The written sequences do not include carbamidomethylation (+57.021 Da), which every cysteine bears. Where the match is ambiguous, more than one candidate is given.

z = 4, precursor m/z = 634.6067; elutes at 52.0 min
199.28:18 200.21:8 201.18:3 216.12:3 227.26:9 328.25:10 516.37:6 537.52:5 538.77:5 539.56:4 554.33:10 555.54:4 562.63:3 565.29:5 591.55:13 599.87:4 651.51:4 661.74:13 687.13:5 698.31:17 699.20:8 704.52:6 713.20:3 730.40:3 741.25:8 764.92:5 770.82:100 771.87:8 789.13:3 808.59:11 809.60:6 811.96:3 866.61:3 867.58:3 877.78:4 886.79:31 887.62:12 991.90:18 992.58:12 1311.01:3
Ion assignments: 866.61 (y8); 538.77 (y10(2+)); 1311.01 (y12); 886.79 (y16(2+)); 591.55 (y16(3+)); 991.90 (y18(2+)); 770.82 (y21(3+)); 808.59 (y22(3+)); 227.26 (b2); 554.33 (b5); 651.51 (b6); 698.31 (y19-18(3+)); 199.28 (a2); 661.74 (y18(3+) or b12(2+))
Assignment: LLAQQPLPVHQPHPLVSEGFTVK (99%)
Modifications: none
Formula: C118H187N31O31
Mass error: -1.3 ppm
Intensity explained: 64%
Bond coverage: 8 of 22
Precursor neutral mass: 2534.398 Da
Order not shown by the fragments: A3-Q5, P8-Q11, P12-H13, P14-L15, V16-K23

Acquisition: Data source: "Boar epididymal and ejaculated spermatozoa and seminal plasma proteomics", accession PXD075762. The biological material was derived from Sus scrofa domesticus. Digestion protease: trypsin. Spectra were recorded on LTQ Orbitrap Velos using CID fragmentation. Fragment m/z values are accurate only to about 0.5.